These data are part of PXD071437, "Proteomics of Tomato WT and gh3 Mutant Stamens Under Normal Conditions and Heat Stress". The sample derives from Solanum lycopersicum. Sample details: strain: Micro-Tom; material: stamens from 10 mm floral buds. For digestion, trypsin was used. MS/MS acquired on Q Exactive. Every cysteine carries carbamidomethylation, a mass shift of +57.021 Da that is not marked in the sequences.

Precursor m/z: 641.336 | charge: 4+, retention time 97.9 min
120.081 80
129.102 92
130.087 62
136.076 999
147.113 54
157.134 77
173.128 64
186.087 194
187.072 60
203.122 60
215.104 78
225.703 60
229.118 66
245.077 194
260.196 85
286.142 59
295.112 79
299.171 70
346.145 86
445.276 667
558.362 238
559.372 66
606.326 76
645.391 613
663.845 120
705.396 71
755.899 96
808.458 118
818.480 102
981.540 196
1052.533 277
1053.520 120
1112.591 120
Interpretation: KKGYEVLYMVDAIDEYSIGQLK - 99%
Modified residues: none
Molecular formula: C117H184N26O36S
Share of listed intensity explained: 90%
Bonds covered: 14 of 21
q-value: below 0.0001
Residues the ladder does not order: G3-E5, V10-D11, A12-I13, D14-E15, G19-Q20
Fragment ions:
- 129.10: b2++
- 130.09: y1-NH3+
- 136.08: Imm-Y
- 147.11: y1+
- 186.09: internal GQ
- 187.07: internal DA
- 215.10: internal VD
- 229.12: internal EV
- 245.08: internal DE
- 260.20: y2+
- 286.14: internal VDA
- 295.11: internal YM
- 299.17: internal IGQ
- 346.15: internal MVD
- 445.28: y4+
- 558.36: y5+
- 606.33: b5+
- 645.39: y6+
- 663.85: b11++
- 705.40: b6+
- 755.90: b13++
- 808.46: y7+
- 818.48: b7+
- 981.54: b8+
- 1052.53: y9+
- 1112.59: b9+